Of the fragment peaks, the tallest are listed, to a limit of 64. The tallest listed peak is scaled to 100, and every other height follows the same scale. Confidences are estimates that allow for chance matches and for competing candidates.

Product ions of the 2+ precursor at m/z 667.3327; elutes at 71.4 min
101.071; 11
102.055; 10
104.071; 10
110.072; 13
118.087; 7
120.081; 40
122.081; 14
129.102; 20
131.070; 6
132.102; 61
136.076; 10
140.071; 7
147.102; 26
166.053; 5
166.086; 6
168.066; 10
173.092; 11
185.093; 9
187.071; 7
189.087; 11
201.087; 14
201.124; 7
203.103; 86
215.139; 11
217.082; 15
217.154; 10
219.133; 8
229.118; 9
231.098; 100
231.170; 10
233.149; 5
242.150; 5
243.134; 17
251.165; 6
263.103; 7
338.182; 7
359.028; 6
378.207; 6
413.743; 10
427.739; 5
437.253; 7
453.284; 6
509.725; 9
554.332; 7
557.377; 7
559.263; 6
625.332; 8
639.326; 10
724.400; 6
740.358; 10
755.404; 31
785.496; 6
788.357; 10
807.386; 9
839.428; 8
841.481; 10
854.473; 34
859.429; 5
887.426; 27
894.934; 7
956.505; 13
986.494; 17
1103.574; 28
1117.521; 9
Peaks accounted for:
118.09: y_1
217.15: y_2
453.28: y_4
554.33: y_5
841.48: y_8
956.51: y_9
1103.57: y_10
231.10: b_2
509.73: b_9++
1117.52: b_10
559.26: b_10++
203.10: a_2
338.18: int VTH
437.25: int VTHV
102.06: E immonium
110.07: H immonium
120.08: F immonium
Best hit: TEFDSTVTHVVV
Estimated probability: 99%
Chemical formula: C59H92N14O21
Monoisotopic mass: 1332.6561 Da
Error: -4.0 ppm
Share of listed intensity explained: 40%
Cleavages seen: 8 of 11
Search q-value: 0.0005
Protein: BRCA1-associated RING domain protein 1 (BARD1, Q99728)
Species: Homo sapiens
Precursor neutral mass: 1332.651 Da
Residues whose order the peaks leave open: T1-E2, S5-V7

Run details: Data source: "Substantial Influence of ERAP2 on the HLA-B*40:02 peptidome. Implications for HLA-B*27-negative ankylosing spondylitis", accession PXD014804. Species of origin: Homo sapiens. Experimental condition: strain: HMy2.C1R transfected with HLA-B*40:02; material: B lymphoblastoid cells; extract: HLA class I-bound peptides (W6/32 immunoaffinity, acid elution). Note that the peptides were measured with no protease digestion. Tandem mass spectra were obtained on Q Exactive by means of HCD fragmentation.